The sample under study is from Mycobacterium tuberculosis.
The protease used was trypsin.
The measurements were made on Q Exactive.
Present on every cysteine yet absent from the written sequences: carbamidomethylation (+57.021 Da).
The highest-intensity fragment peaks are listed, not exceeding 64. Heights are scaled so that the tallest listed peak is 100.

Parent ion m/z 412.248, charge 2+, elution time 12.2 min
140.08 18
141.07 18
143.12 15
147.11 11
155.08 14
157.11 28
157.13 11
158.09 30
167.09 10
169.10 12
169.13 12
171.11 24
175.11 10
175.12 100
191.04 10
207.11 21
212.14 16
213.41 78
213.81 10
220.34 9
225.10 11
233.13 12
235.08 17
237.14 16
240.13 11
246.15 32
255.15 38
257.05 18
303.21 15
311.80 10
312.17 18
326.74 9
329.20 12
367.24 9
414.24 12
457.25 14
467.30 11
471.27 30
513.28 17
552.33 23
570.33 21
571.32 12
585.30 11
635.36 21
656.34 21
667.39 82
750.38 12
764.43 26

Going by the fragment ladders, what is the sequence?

Given a precursor m/z of 412.248 and a charge of 2+, the neutral mass equals 822.481 Da.

Beginning at water plus a proton (19.018), read the y ions from the C-terminus:
y1 175.12: +156.10 = R
y3 329.20: +154.08 = a gap (could be G + P, in either order)
y4 457.25: +128.05 = Q
y5 570.33: +113.08 = L/I
y6 667.39: +97.06 = P
What is left from the last y ion to MH+: 156.10 = R

b ions: N-terminus first, starting mass one proton (1.007):
b? 367.24: +366.23 = an unresolved gap
b? 552.33: +185.09 = a gap (could be A + N, or G + Q, in either order)
End of the b ladder to MH+ - H2O: 253.15 = a gap (could be P + R, in either order)

b 552.33 plus y 329.20 differs from the neutral mass plus two protons by 57.03 = G
b 552.33 plus y 175.12 differs from the neutral mass plus two protons by 97.05 = P

The peptide that matches is RPLQGPR, with a calculated mass of 822.482 Da. Telling L from I takes more than these masses.

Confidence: 0.90
Could also be: RPLGQPR (prob. 0.10)
Marked peaks under the best match: 175.12 (y(1) +R), 329.20 (y(3) +GP), 457.25 (y(4) +Q), 570.33 (y(5) +L), 667.39 (y(6) +P), 367.24 (b(3) +RPL), 552.33 (b(5) +QG), 157.11 (y(1)-H2O), 158.09 (y(1)-NH3), 255.15 (y(2)-NH3), 312.17 (y(3)-NH3), 237.14 (b(2)-NH3)